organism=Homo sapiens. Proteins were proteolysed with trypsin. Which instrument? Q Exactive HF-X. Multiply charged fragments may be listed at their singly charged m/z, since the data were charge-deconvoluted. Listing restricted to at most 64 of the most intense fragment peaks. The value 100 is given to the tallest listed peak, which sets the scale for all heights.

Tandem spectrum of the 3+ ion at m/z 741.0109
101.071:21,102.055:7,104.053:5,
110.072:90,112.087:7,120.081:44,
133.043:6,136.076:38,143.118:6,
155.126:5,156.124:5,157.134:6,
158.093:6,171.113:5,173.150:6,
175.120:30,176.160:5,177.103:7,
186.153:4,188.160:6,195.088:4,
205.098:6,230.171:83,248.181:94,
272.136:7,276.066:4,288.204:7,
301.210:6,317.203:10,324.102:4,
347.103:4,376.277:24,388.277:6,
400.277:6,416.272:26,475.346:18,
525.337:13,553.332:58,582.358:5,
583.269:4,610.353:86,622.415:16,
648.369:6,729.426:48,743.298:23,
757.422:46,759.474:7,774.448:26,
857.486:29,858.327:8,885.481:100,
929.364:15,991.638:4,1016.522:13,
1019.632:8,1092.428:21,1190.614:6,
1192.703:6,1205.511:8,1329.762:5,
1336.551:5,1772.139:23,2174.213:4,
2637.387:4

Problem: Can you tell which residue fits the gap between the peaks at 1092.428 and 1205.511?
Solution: The step is 113.083; leucine or isoleucine (L/I) has residue mass 113.084 and matches it.

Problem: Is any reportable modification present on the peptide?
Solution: Yes, it carries a TMT 6/10/11-plex tag on the N-terminus and carbamidomethylation on C12.

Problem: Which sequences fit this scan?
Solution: (tmt)-SVHGFQMLYADC(cam)YMNR
Posterior probability: 99%

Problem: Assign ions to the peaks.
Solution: y1 = 175.120; y4 = 583.269; y5 = 743.298; y6 = 858.327; y7 = 929.364; y8 = 1092.428; y9 = 1205.511; y10 = 1336.551; b1 = 317.203; b2 = 416.272; b3 = 553.332; b4 = 610.353; b5 = 757.422; b6 = 885.481; b7 = 1016.522; y1-17 = 158.093; y2-17 = 272.136; a2 = 388.277; a3 = 525.337; a4 = 582.358; a5 = 729.426; a6 = 857.486; internal-GF-28 = 177.103; internal-HG = 195.088; internal-GF = 205.098; internal-DC(cam) = 276.066; internal-C(cam)Y = 324.102; internal-ADC(cam) = 347.103; imm. Q = 101.071; imm. M = 104.053; imm. H = 110.072; imm. R-17 = 112.087; imm. F = 120.081; imm. C(cam) = 133.043; imm. Y = 136.076; whole tag = 230.171

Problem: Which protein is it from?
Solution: Delta(24)-sterol reductase (DHCR24, Q15392), residues 463 to 478.

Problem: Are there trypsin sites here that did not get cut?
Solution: No, none.

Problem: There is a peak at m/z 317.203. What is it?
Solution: You are looking at b1 at m/z 317.203, which corresponds to the first residue (S), charge 1+.

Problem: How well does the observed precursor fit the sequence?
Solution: Against the calculated m/z of 741.0112, the error is -0.4 ppm.